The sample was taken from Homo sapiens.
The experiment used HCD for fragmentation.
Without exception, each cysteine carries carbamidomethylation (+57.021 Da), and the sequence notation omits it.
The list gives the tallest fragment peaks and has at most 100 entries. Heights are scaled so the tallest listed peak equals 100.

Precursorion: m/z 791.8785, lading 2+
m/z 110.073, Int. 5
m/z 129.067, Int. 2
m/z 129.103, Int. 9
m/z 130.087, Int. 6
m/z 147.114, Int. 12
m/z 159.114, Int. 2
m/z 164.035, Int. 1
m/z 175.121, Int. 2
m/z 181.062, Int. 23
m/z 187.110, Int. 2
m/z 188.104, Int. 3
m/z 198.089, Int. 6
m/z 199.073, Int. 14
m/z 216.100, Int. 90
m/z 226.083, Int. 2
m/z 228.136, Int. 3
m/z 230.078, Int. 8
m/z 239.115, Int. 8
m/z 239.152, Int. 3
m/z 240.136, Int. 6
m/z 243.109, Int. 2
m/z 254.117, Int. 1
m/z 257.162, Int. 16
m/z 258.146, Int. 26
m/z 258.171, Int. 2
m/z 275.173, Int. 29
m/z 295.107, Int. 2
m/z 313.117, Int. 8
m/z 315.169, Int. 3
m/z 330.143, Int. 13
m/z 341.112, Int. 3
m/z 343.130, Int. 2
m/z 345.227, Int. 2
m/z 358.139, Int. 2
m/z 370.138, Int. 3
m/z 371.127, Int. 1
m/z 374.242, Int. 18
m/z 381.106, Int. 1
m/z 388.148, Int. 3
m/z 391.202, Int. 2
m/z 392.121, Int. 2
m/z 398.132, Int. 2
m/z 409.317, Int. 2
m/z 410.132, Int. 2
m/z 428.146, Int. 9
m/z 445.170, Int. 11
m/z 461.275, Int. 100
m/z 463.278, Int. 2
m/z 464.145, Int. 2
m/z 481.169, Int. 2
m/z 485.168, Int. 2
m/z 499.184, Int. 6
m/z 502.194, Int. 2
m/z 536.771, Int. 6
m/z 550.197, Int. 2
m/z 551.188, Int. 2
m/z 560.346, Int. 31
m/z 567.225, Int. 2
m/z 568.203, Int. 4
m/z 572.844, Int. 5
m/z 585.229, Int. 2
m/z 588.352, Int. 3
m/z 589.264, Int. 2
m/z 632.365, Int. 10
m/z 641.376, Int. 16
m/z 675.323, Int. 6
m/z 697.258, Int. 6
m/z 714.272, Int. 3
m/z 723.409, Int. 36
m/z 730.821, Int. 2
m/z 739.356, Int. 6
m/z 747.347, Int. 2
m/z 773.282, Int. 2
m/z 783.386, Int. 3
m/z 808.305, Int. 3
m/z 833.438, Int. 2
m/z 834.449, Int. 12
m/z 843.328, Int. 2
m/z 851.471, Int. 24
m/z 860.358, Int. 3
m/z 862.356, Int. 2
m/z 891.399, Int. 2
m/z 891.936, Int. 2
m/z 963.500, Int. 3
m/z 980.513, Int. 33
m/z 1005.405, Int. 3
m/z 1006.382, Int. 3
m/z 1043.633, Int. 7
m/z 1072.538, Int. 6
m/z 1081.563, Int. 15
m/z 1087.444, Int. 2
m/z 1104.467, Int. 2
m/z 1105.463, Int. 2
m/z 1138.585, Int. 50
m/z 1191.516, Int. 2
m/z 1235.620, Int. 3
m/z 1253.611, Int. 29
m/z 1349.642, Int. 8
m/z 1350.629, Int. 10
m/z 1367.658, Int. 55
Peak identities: 147.11 is y1, 275.17 is y2, 374.24 is y3, 461.28 is y4, 560.35 is y5, 723.41 is y6, 851.47 is y7, 980.51 is y8, 1081.56 is y9, 1138.59 is y10, 1253.61 is y11, 1367.66 is y12, 216.10 is b2, 330.14 is b3, 445.17 is b4, 502.19 is b5, 129.10 is y1-H2O, 130.09 is y1-NH3, 257.16 is y2-H2O, 258.15 is y2-NH3, 834.45 is y7-NH3, 1349.64 is y12-H2O, 1350.63 is y12-NH3, 675.32 is y12-H2O(2+), 739.36 is y13-H2O(2+), 198.09 is b2-H2O, 199.07 is b2-NH3, 313.12 is b3-NH3, 428.15 is b4-NH3, 485.17 is b5-NH3, 585.23 is b6-H2O, 714.27 is b7-H2O, 1005.41 is b9-H2O, 1006.38 is b9-NH3, 1104.47 is b10-H2O, 188.10 is a2, 159.11 is internal VS-CO, 187.11 is internal VS, 228.14 is internal VQ, 230.08 is internal ND, 243.11 is internal QN, 315.17 is internal SVQ, 358.14 is internal QND, 388.15 is internal NDGT, 391.20 is internal QYV, 1105.46 is b10-H2O 13C
Peptide call: SQNDGTEQYVSVQK
Estimated confidence: secure
Chemical formula: C65H103N19O27
Explained intensity: 79%
Bonds covered: 12 of 13
Protein: Chymotrypsin-like elastase family member 1 (CELA1, Q9UNI1)
Protein positions: 81-94
Protein's organism: Homo sapiens
Order not fixed by the main ion series: S1-Q2